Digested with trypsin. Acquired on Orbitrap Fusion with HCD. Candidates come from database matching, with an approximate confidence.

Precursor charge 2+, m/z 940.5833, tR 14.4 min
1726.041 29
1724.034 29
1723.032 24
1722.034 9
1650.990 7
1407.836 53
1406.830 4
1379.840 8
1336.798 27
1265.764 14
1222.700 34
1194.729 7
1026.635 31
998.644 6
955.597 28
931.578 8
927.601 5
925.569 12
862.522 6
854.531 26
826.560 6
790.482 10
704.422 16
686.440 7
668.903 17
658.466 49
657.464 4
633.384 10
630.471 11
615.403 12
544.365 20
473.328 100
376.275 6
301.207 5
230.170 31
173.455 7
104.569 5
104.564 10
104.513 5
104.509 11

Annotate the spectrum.
230.170: whole tag
301.207: b1
376.275: y1
473.328: y2
544.365: y3
615.403: y4
630.471: a2
633.384: b9++
658.466: b2
668.903: b10++
686.440: y5
704.422: b11++
790.482: y12++
826.560: b4
854.531: y7
925.569: y8
927.601: a5
931.578: p-H2O++
955.597: b5
998.644: a6
1026.635: b6
1194.729: b8
1222.700: y11
1265.764: b9
1336.798: b10
1379.840: a11
1407.836: b11

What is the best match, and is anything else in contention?
[+229.1629]-AK[+229.1629]PAEAPAAAAPK[+229.1629], probability 0.99

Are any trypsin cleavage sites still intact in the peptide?
Missed cleavages: none.

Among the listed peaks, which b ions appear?
b1, b2, b4, b5, b6, b8, b9, b10 and b11.